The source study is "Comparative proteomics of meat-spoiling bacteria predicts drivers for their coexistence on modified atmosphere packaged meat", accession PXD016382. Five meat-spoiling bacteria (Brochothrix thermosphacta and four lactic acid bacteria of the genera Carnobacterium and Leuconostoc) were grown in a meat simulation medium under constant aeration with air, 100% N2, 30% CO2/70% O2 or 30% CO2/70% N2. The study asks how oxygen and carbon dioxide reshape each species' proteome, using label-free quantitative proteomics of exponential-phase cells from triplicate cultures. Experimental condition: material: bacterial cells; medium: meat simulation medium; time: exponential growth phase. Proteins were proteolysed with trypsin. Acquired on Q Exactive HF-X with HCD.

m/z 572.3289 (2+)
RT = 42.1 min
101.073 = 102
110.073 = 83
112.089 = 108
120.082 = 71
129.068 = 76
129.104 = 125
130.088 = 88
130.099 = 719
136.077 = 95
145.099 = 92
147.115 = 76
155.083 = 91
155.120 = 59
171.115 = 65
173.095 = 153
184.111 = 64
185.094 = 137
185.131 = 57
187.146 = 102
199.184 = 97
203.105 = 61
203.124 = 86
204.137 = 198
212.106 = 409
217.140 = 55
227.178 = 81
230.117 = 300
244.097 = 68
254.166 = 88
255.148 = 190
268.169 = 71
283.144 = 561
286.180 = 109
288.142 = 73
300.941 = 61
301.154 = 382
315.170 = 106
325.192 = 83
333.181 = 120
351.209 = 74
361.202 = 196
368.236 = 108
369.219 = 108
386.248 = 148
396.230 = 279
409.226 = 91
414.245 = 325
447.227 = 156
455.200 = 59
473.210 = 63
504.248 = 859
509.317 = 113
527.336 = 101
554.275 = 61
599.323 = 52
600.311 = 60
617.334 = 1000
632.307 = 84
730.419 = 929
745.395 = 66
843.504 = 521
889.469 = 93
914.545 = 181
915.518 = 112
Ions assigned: y(1) at 147.115, y(2) at 204.137, y(3) at 333.181, y(4) at 447.227, y(5) at 504.248, y(6) at 617.334, y(7) at 730.419, y(8) at 843.504, y(9) at 914.545, b(2) at 129.068, b(3) at 230.117, b(4) at 301.154, y(1)-H2O at 129.104, y(1)-NH3 at 130.088, y(3)-H2O at 315.170, y(6)-H2O at 599.323, y(6)-NH3 at 600.311, b(3)-H2O at 212.106, b(4)-H2O at 283.144, b(5)-H2O at 396.230, b(6)-H2O at 509.317, a(2) at 101.073, int AT-CO at 145.099, int AT-H2O at 155.083, int IG at 171.115, int AT at 173.095, int AL at 185.131, int LI-CO at 199.184, int LI at 227.178, int NE at 244.097, int TAL-H2O at 268.169, int TAL at 286.180
Putative peptide: GATALIIGNEGK [0.99]
Molecular formula: C49H86N14O17
Monoisotopic mass: 1142.6295 Da
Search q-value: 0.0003
Measured neutral mass: 1142.643 Da